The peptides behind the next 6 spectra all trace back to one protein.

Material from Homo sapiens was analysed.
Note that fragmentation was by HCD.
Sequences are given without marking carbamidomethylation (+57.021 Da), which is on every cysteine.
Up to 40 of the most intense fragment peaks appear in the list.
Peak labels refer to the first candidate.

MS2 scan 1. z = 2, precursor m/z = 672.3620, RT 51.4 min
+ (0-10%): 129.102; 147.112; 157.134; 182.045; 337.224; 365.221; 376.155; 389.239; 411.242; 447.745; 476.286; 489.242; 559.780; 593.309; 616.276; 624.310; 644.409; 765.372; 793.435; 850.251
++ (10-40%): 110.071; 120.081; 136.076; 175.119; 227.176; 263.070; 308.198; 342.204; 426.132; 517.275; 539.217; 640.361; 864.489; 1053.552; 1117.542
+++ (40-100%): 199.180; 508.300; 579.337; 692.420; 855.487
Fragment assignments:
y(1)	175.119
y(3)	411.242
y(4)	508.300
y(5)	579.337
y(6)	692.420
y(7)	855.487
y(9)	1117.542
b(2)	227.176
b(3)	342.204
b(4)	489.242
y(9)-CH4SO	1053.552
a(2)	199.180
p-CH4SO 2+	640.361
internal-DM(+15.99)	263.070
internal-LDM(+15.99)	376.155
internal-DM(+15.99)Y	426.132
internal-LDM(+15.99)Y	539.217
Imm-H	110.071
Imm-Y	136.076
Rank 1: LLDM(+15.99)YLAPHVR (confidence 0.99)

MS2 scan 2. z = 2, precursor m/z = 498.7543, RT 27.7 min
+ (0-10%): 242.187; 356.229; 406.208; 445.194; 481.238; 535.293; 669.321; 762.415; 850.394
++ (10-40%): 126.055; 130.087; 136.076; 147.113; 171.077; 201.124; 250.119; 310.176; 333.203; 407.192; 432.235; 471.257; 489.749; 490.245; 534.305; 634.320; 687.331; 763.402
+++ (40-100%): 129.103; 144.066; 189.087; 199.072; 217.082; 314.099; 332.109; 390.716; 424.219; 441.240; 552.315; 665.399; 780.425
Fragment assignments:
y(1)	147.113
y(2)	310.176
y(3)	424.219
y(4)	552.315
y(5)	665.399
y(5) 2+	333.203
y(6)	780.425
y(6) 2+	390.716
y(7) 2+	441.240
b(2)	217.082
b(3)	332.109
b(4)	445.194
b(6)	687.331
b(7)	850.394
y(1)-H2O	129.103
y(1)-NH3	130.087
y(3)-H2O	406.208
y(3)-NH3	407.192
y(4)-H2O	534.305
y(4)-NH3	535.293
y(6)-H2O	762.415
y(6)-NH3	763.402
y(7)-H2O 2+	432.235
b(2)-H2O	199.072
b(3)-H2O	314.099
b(6)-H2O	669.321
a(2)	189.087
p-H2O 2+	489.749
p-NH3 2+	490.245
internal-LK	242.187
internal-LKN	356.229
internal-DLKN	471.257
Imm-Y	136.076
Rank 1: DTDLKNYK (confidence 0.99)

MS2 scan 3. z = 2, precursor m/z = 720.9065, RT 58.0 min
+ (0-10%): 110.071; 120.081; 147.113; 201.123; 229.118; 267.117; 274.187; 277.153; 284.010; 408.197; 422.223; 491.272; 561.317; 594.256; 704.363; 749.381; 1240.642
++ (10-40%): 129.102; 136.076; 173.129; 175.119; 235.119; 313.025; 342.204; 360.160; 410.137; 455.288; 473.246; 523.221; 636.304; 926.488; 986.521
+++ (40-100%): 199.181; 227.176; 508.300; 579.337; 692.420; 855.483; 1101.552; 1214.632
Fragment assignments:
y(1)	175.119
y(2)	274.187
y(4)	508.300
y(5)	579.337
y(6)	692.420
y(7)	855.483
y(8)	986.521
y(9)	1101.552
y(10)	1214.632
b(2)	227.176
b(4)	455.288
y(4)-NH3	491.272
a(2)	199.181
internal-LD-CO	201.123
internal-LD	229.118
internal-PH	235.119
internal-YL	277.153
internal-LLD	342.204
internal-LDM	360.160
internal-MYL	408.197
internal-DMY	410.137
internal-LLDM	473.246
internal-LDMY	523.221
Imm-H	110.071
Imm-Y	136.076
Rank 1: LLLDMYLAPHVR (confidence 0.99)

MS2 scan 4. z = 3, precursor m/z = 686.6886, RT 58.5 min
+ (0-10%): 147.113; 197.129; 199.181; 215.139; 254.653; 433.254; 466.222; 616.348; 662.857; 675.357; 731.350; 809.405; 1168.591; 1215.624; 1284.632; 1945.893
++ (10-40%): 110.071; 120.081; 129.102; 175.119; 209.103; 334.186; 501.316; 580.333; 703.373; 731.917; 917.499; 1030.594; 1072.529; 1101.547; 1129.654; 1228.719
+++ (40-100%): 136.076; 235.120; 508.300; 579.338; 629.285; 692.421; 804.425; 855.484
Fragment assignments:
y(1)	175.119
y(4)	508.300
y(4) 2+	254.653
y(5)	579.338
y(6)	692.421
y(7)	855.484
y(9)	1101.547
b(9)	1072.529
internal-PH	235.120
internal-PHV	334.186
Imm-H	110.071
Imm-Y	136.076
Rank 1: EMKDNLLLDMYLAPHVR (confidence 0.99)

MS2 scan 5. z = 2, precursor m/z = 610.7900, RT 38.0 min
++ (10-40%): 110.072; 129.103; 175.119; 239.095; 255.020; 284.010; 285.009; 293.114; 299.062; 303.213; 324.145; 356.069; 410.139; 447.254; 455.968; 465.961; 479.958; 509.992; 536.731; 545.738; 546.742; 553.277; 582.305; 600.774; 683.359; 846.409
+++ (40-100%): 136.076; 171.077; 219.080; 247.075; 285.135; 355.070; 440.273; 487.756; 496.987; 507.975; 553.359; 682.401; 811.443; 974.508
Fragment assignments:
y(2)	303.213
y(3)	440.273
y(4)	553.359
y(5)	682.401
y(6)	811.443
y(7)	974.508
y(7) 2+	487.756
y(8) 2+	553.277
b(2)	247.075
b(3)	410.139
y(1)-H2O	129.103
a(2)	219.080
internal-YE	293.114
Imm-H	110.072
Imm-Y	136.076
Rank 1: DMYEEIHRK (confidence 0.99)

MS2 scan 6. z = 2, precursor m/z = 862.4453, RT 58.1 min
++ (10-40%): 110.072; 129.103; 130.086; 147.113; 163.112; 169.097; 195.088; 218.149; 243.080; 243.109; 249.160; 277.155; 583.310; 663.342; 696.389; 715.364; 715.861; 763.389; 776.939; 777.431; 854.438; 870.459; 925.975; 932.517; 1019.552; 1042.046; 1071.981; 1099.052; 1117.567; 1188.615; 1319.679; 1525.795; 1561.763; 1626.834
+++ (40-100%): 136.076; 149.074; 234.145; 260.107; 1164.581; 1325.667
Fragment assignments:
y(1)	147.113
y(2)	234.145
y(5)	583.310
y(6)	696.389
y(8)	932.517
y(9)	1019.552
y(11)	1319.679
b(2)	277.155
y(1)-H2O	129.103
y(1)-NH3	130.086
y(10)-NH3	1188.615
y(12)-H2O 2+	715.364
y(12)-NH3 2+	715.861
a(2)	249.160
Imm-H	110.072
Imm-Y	136.076
Rank 1: YLQNWSHVLSYVSK (confidence 0.99)

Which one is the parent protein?
COP9 signalosome complex subunit 1 (GPS1, Q13098).

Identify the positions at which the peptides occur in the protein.
DMYEEIHRK (89-97), DTDLKNYK (146-153), YLQNWSHVLSYVSK (211-224), EMKDNLLLDMYLAPHVR (347-363), LLLDMYLAPHVR (352-363), LLDMYLAPHVR (353-363).

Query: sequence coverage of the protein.
Coverage = 48/491 residues = 10%.